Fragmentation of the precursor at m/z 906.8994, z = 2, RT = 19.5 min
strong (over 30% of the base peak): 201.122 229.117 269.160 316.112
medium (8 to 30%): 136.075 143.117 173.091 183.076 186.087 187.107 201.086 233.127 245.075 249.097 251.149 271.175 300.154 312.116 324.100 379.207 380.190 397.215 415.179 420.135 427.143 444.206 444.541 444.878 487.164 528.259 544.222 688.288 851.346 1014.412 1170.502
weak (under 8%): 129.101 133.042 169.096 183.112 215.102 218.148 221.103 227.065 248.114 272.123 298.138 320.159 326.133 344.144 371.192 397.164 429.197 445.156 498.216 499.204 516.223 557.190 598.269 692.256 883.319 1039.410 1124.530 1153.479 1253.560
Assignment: VEAEDVGVYYC[Carbamidomethyl]MQHL
Assignment confidence: firm, 99%
Alternative assignments: nothing close
Mods: carbamidomethylation on C11
Theoretical neutral mass: 1811.7859 Da
Mass error: -0.9 ppm
Share of listed intensity explained: 71%
Bonds covered: 11 of 14
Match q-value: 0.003
Specificity: one end was not made by the enzyme
Order not shown by the fragments: V1-E2, G7-V8, H14-L15
Peak annotations:
- 229.117: b2
- 201.122: a2
- 269.160: y2
- 316.112: int AED
- 300.154: b3
- 201.086: int EA
- 136.075: immonium Y
- 688.288: y5
- 1170.502: y9
- 1014.412: y7
- 380.190: y3-17
- 245.075: int ED
- 851.346: y6
- 173.091: int EA-28
- 487.164: int YYC[Carbamidomethyl]
- 251.149: y2-18
- 420.135: int C[Carbamidomethyl]MQ
- 528.259: y4
- 544.222: b5
- 183.076: int EA-18
- 187.107: int DV-28
- 397.215: y3
- 379.207: y3-18
- 324.100: int YC[Carbamidomethyl]
- 415.179: int AEDV
- 320.159: int GVY
- 272.123: int DVG
- 215.102: int DV
- 344.144: int EDV
- 445.156: int EAED
- 133.042: immonium C(cam)
- 227.065: int ED-18
- 429.197: b4
- 557.190: int C[Carbamidomethyl]MQH
- 397.164: int MQH
- 326.133: int EDV-18
- 1153.479: y9-17
- 371.192: int DVGV

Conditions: The proteins underwent trypsin digestion. Precursors were fragmented using HCD; instrument: Q Exactive.